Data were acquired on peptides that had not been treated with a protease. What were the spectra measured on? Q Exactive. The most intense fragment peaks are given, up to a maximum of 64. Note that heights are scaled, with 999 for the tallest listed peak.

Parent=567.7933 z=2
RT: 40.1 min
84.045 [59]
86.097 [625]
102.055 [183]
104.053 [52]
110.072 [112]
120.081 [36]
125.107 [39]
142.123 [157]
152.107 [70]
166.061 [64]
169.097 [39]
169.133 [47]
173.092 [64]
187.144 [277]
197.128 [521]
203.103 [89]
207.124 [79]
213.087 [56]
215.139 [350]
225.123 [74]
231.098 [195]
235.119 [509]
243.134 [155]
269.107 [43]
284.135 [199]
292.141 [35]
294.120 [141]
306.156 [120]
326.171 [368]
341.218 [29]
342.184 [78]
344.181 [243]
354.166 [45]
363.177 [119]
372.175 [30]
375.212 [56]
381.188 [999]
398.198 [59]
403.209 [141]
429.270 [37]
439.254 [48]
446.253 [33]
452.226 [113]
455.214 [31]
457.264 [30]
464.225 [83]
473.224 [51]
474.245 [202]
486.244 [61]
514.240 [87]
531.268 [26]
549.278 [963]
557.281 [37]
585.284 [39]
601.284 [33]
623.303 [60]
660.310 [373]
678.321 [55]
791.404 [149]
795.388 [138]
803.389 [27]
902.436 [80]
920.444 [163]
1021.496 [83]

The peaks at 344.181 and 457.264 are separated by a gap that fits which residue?
Observed difference: 113.083. Matching residue: leucine or isoleucine (L/I). Residue mass: 113.084.

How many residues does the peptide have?
11 residues.

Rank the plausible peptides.
LTELEPAPHAG
Confidence: almost certain, 99%

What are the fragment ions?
{"y4": 381.188, "y6": 549.278, "immonium L/I": 86.097, "b2-H2O": 197.128, "int(PH)": 235.119, "y7-H2O": 660.310, "b3-H2O": 326.171, "b2": 215.139, "a2": 187.144, "b3": 344.181, "int(PAPHA)": 474.245, "y3": 284.135, "int(TE)": 231.098, "immonium E": 102.055, "y9": 920.444, "int(EL)": 243.134, "y8": 791.404, "int(PAPH)": 403.209, "int(APH)": 306.156, "y4-H2O": 363.177, "y5": 452.226, "immonium H": 110.072, "int(TE-CO)": 203.103, "y10": 1021.496, "y9-H2O": 902.436, "int(PH-CO)": 207.124, "int(EL-H2O)": 225.123, "immonium E-H2O": 84.045, "int(TE-H2O)": 213.087, "y7": 678.321, "int(TELE)": 473.224, "b4-H2O": 439.254, "int(ELE-H2O)": 354.166, "int(PA)": 169.097, "a4": 429.270, "int(ELE)": 372.175, "b4": 457.264}

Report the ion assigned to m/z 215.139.
The identity of the m/z 215.139 peak is b2: the first 2 residues (LT), charge 1+.